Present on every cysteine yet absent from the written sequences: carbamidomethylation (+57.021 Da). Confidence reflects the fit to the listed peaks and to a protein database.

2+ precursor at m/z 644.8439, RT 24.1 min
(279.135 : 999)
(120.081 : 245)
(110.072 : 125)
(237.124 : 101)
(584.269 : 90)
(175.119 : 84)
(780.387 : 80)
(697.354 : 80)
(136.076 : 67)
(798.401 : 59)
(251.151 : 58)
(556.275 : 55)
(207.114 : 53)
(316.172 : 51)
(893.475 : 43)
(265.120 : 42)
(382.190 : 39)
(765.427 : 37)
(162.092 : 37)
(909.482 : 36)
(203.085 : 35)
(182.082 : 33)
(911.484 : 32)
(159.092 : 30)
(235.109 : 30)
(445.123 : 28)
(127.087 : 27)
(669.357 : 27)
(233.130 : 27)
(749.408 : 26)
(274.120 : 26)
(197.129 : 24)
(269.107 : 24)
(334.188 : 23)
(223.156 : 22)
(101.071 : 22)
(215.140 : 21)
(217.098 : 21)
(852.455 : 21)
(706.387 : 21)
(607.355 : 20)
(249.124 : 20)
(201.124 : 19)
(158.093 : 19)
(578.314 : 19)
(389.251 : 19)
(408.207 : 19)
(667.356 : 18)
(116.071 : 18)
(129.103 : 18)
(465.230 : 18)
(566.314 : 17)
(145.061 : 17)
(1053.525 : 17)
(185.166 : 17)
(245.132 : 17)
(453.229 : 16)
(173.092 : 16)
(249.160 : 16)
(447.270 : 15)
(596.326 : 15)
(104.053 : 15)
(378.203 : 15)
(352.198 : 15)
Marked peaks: 104.053 (imm(M)); 110.072 (imm(H)); 136.076 (imm(Y)); 182.082 (y1); 197.129 (VP internal); 203.085 (b2); 215.140 (LT internal); 223.156 (HL-CO internal); 245.132 (ML internal); 251.151 (HL internal); 269.107 (MH internal); 279.135 (y2); 316.172 (b3); 334.188 (HLT-H2O internal); 352.198 (HLT internal); 378.203 (y3); 382.190 (LMH internal); 556.275 (a5); 584.269 (b5); 669.357 (a6); 697.354 (b6); 780.387 (b7-H2O); 798.401 (b7); 893.475 (b8-H2O); 911.484 (b8)
Best hit: AMLMHLTLVPY
Chance of being right: 0.98
Modifications: none; Molecular formula: C60H97N13O14S2; Theoretical neutral mass: 1287.6719 Da; Explained intensity: 62%; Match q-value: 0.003; Precursor neutral mass: 1287.673 Da; Specificity: one end was not made by the enzyme; Order not fixed by the main ion series: A1-M2, M4-H5

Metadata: Digest: trypsin. These are HCD spectra acquired on Q Exactive.